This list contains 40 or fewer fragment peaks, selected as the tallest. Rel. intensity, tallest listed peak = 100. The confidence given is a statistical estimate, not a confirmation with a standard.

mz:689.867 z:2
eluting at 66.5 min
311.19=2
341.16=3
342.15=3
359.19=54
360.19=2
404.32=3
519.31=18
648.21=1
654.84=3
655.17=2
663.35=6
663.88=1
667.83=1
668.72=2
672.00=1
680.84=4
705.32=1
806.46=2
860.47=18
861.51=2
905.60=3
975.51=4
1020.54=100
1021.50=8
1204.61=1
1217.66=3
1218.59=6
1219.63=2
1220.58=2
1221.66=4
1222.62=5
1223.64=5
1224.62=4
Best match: [+304.2071]-VDWTVDPSR [99%]
PTMs: a TMTpro tag on the N-terminus | Elemental formula: C55[13C]7H96N14[15N]2O19 | Intensity explained: 80% | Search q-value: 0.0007 | Protein match: Isochorismatase of siderophore biosynthesis (KY5_3431, A0A291Q9S4) | Position in protein: 22-30 | Species: Streptomyces formicae | Neutral mass: 1377.719 Da | Residues the ladder does not order: W3-T4, P7-S8
What each peak is:
* 341.16 = y3-H2O
* 359.19 = y3
* 360.19 = y3 M+1
* 404.32 = b1
* 519.31 = b2
* 680.84 = precursor-H2O^2
* 806.46 = b4
* 860.47 = y7
* 861.51 = y7 M+1
* 905.60 = b5
* 975.51 = y8
* 1020.54 = b6
* 1021.50 = b6 M+1
* 1204.61 = b8

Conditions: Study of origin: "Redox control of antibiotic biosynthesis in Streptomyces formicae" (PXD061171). Species: Streptomyces formicae. Experimental condition: material: whole-cell biomass; medium: SFM agar; time: 5 days growth. Peptides were generated by digestion with trypsin. Data were collected with CID fragmentation on Orbitrap Eclipse. Fragment m/z values are accurate only to about 0.5.